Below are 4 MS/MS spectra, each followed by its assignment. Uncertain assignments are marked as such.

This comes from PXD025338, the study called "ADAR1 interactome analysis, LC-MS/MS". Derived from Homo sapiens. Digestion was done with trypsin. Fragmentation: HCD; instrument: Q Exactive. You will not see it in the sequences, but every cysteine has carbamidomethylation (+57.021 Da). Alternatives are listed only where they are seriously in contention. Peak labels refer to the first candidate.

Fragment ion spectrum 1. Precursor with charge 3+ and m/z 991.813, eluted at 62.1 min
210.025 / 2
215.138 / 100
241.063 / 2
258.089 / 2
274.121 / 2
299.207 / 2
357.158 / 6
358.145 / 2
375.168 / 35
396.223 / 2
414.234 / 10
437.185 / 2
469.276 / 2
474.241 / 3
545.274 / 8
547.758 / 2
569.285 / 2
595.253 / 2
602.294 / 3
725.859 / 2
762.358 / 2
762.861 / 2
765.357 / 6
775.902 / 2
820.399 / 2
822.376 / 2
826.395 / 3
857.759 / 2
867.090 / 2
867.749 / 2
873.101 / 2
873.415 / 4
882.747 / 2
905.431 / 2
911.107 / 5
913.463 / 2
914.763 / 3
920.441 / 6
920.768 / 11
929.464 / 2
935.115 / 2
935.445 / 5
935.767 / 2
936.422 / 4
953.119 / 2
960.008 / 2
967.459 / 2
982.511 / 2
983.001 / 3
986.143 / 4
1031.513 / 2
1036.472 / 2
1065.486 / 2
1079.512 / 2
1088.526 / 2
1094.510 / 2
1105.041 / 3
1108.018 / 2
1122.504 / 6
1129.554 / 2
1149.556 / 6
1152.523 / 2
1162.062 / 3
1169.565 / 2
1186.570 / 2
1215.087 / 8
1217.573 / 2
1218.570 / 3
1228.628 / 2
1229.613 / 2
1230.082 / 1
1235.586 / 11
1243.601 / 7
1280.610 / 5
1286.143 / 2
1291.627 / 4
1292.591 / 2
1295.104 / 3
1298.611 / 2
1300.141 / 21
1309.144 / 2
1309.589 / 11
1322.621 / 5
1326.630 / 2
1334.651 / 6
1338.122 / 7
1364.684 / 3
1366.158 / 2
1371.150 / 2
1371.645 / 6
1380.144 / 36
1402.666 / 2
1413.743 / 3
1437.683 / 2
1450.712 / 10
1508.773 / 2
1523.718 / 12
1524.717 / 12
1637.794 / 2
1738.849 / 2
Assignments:
215.14  y2
258.09  internal-CP
274.12  internal-LC
299.21  b3
357.16  y3-H2O
375.17  y3
396.22  b4-H2O
414.23  b4
437.19  internal-YLC
545.27  b5
602.29  b6
725.86  b13 2+
762.36  y12 2+
762.86  y12 2+ M+1
765.36  b7
822.38  b8
935.12  y23 3+
935.45  y23 3+ M+1
936.42  b9
967.46  b17 2+
986.14  precursor-NH3 3+
1031.51  b18 2+
1079.51  b19-H2O 2+
1088.53  b19 2+
1094.51  a10
1105.04  y18 2+
1122.50  b10
1162.06  b20 2+
1169.57  y9
1186.57  y19 2+
1215.09  y20 2+
1217.57  b11-H2O
1218.57  b11-NH3
1235.59  b11
1243.60  b21 2+
1280.61  y21 2+
1291.63  b22-NH3 2+
1298.61  y10
1300.14  b22 2+
1322.62  b12
1338.12  y22 2+
1371.15  b23-H2O 2+
1371.65  b23-NH3 2+
1380.14  b23 2+
1450.71  b13
1523.72  y12
1524.72  y12 M+1
1738.85  y14
Candidate: GLKDMGYGNWISKPQEEKNFYLCPV (prob. 0.99)
Molecular formula: C135H201N33O39S2; Share of listed intensity explained: 73%; Cleavages seen: 21 of 24

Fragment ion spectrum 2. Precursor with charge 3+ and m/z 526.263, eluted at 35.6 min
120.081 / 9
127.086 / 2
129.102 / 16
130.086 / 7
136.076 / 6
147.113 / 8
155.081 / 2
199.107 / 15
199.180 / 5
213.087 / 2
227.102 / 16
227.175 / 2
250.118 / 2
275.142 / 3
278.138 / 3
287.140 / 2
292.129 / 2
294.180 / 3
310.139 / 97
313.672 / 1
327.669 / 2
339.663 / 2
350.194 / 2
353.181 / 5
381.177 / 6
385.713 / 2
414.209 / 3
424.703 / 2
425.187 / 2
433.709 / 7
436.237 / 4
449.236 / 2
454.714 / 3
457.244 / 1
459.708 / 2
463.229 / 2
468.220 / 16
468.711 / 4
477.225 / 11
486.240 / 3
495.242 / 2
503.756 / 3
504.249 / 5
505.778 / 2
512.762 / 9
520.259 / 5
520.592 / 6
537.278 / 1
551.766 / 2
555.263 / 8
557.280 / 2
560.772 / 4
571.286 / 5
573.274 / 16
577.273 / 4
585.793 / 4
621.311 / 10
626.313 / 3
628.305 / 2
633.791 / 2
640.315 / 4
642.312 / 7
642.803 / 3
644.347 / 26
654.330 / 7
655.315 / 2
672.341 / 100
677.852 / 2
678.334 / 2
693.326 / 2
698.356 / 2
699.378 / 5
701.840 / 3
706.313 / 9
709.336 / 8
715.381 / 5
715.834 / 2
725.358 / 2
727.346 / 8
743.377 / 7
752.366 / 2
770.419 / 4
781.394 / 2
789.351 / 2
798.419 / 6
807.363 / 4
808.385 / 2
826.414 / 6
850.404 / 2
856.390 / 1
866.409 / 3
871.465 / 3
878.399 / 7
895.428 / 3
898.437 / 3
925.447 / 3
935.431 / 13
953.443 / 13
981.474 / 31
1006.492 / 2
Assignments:
120.08  F immonium
129.10  y1-H2O
130.09  y1-NH3
136.08  Y immonium
147.11  y1
294.18  y2
350.19  y5 2+
385.71  y6 2+
414.21  b4
436.24  y7 2+
457.24  y3
495.24  b9-NH3 2+
503.76  b9 2+
520.26  precursor-H2O 3+
520.59  precursor-NH3 3+
551.77  b10-H2O 2+
560.77  b10 2+
571.29  y4
577.27  b5
633.79  b11-NH3 2+
699.38  y5
706.31  b6
709.34  y11-NH3 2+
715.83  b12 2+
770.42  y6
789.35  b7-H2O
807.36  b7
850.40  a8
871.47  y7
878.40  b8
1006.49  b9
Candidate: AARDYETAKNYFK (prob. 0.99)
Molecular formula: C71H105N19O22; Share of listed intensity explained: 20%; Cleavages seen: 9 of 12

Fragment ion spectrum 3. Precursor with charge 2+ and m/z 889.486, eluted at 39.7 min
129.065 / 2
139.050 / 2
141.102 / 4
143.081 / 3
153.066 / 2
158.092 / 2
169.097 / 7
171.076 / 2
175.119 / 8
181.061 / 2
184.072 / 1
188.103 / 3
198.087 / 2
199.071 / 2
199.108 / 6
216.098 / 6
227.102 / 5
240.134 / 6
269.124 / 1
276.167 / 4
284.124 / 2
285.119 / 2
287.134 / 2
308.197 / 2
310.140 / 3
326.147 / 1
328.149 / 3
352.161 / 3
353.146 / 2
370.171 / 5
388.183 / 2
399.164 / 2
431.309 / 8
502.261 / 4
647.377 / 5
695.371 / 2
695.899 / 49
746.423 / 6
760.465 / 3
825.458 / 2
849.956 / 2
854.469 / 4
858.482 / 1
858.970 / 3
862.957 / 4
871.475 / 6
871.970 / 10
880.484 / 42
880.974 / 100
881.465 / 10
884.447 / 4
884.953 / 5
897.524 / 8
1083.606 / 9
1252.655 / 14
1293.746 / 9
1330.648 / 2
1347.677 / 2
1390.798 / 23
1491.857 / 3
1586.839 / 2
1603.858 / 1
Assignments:
158.09  a2
175.12  y1
199.11  internal-TP
269.12  b3-H2O
287.13  b3
308.20  internal-PPI
370.17  b4-H2O
388.18  b4
431.31  y3
647.38  y5
695.37  b7
695.90  y11 2+
746.42  y12 2+
760.47  y6
825.46  y14 2+
880.48  precursor-H2O 2+
880.97  precursor-NH3 2+
897.52  y7
1083.61  y8
1293.75  y10
1330.65  b12-NH3
1347.68  b12
1390.80  y11
1491.86  y12
1586.84  b14-NH3
1603.86  b14
Candidate: QGTTPPIWHLTDKKR (prob. 0.99)
Molecular formula: C80H128N24O22; Share of listed intensity explained: 69%; Cleavages seen: 10 of 14

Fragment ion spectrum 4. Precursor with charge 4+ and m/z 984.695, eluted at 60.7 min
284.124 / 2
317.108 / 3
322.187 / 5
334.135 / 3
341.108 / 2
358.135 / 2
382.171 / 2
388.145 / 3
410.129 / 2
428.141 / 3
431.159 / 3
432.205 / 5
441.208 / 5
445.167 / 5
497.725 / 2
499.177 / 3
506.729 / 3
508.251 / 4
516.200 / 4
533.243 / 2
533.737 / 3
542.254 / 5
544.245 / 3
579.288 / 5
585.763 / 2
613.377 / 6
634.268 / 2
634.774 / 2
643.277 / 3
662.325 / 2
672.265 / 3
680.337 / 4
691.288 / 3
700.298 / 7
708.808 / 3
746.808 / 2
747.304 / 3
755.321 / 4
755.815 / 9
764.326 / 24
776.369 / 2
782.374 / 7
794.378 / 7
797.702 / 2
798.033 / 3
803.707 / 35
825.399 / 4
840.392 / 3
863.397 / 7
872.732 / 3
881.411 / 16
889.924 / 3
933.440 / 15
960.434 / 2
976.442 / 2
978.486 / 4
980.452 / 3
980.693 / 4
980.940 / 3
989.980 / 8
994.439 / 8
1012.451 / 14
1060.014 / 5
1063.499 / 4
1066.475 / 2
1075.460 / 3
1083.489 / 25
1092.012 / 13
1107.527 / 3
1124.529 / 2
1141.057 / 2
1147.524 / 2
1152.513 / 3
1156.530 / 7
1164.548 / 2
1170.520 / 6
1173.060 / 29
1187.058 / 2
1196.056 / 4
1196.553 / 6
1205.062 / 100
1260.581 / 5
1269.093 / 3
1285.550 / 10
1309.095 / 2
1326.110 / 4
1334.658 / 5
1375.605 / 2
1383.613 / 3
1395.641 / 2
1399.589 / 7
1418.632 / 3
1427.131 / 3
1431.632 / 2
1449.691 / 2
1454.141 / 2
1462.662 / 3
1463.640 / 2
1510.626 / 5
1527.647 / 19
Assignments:
284.12  internal-PEG
317.11  internal-SDN
322.19  b3
358.14  internal-DNQ
388.15  internal-ASDN
431.16  internal-PEGM(ox)
432.21  b9-H2O 2+
441.21  b9 2+
445.17  internal-SDNQ
497.73  b10-H2O 2+
506.73  b10 2+
508.25  b5
533.24  b11-H2O 2+
533.74  b11-NH3 2+
544.25  internal-PEGM(ox)I
579.29  b6
585.76  b12 2+
613.38  y5
634.27  b13-H2O 2+
634.77  b13-H2O 2+ M+1
643.28  b13 2+
662.33  b7-H2O
680.34  b7
691.29  b14-H2O 2+
700.30  b14 2+
755.32  b15-H2O 2+
755.82  b15-NH3 2+
764.33  b15 2+
776.37  b8-H2O
794.38  b8
803.71  y21 3+
825.40  y14 2+
863.40  b9-H2O
881.41  b9
889.92  y15 2+
933.44  y16 2+
978.49  y8
989.98  y17 2+
994.44  b10-H2O
1012.45  b10
1060.01  y19-CH4SO 2+
1063.50  y18 2+
1083.49  b11
1092.01  y19 2+
1107.53  y9
1124.53  y20-CH4SO 2+
1147.52  y20-H2O 2+
1152.51  b12-H2O
1156.53  y20 2+
1170.52  b12
1173.06  y21-CH4SO 2+
1196.06  y21-H2O 2+
1196.55  y21-NH3 2+
1205.06  y21 2+
1260.58  y22-NH3 2+
1269.09  y22 2+
1285.55  b13
1326.11  y23 2+
1334.66  y11
1383.61  y24 2+
1399.59  b14
1418.63  y25-NH3 2+
1427.13  y25 2+
1449.69  y12
1454.14  y26-NH3 2+
1462.66  y26 2+
1510.63  b15-NH3
1527.65  b15
Candidate: ALHGEATNSMASDNQPEGM(ox)ISESLDNLESM(ox)MPNKVR (prob. 0.50) / ALHGEATNSMASDNQPEGM(ox)ISESLDNLESMM(ox)PNKVR (prob. 0.50)